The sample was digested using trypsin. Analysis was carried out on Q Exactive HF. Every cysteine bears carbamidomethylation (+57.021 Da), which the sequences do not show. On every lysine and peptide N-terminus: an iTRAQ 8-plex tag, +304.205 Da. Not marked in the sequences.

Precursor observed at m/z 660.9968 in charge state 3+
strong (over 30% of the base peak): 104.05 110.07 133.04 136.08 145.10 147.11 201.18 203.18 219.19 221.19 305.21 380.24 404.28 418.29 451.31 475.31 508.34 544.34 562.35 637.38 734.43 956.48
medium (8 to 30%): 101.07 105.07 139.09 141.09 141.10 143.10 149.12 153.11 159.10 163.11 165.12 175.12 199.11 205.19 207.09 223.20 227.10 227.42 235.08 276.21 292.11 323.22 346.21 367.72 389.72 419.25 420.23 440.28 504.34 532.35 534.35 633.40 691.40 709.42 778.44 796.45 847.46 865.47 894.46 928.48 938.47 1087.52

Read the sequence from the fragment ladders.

Precursor: m/z 660.9968; charge: 3+; neutral mass: 1979.969 Da.

In the y series, reading runs from the C-terminus and begins at water plus a proton (19.018):
y1 451.31: +432.29 = K(+304.21)
y2 508.34: +57.03 = G
y3 637.38: +129.04 = E
y4 734.43: +97.05 = P
y5 894.46: +160.03 = C(+57.02)
Spacing between the final y ion and MH+: 1086.52 = a stretch of undetermined residues

Reading the b ions from the N-terminus, with a proton (1.007) as the start:
b1 404.28: +403.27 = V with the terminal +304.21
b2 475.31: +71.03 = A
b3 562.35: +87.04 = S
b4 709.42: +147.07 = F
b5 796.45: +87.03 = S
b6 956.48: +160.03 = C(+57.02)
b7 1087.52: +131.04 = M

Matched peptide: VASFSCMCPEGK. Calculated mass: 1979.973 Da.

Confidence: high
Annotation:
133.04	imm C(cam)
404.28	b1
734.43	y4
508.34	y2
562.35	b3
104.05	imm M
475.31	b2
956.48	b6
451.31	y1
544.34	b3-H2O
637.38	y3
778.44	b5-H2O
709.42	b4
796.45	b5
367.72	y4 2+
928.48	a6
691.40	b4-H2O
938.47	b6-H2O
1087.52	b7
534.35	a3
894.46	y5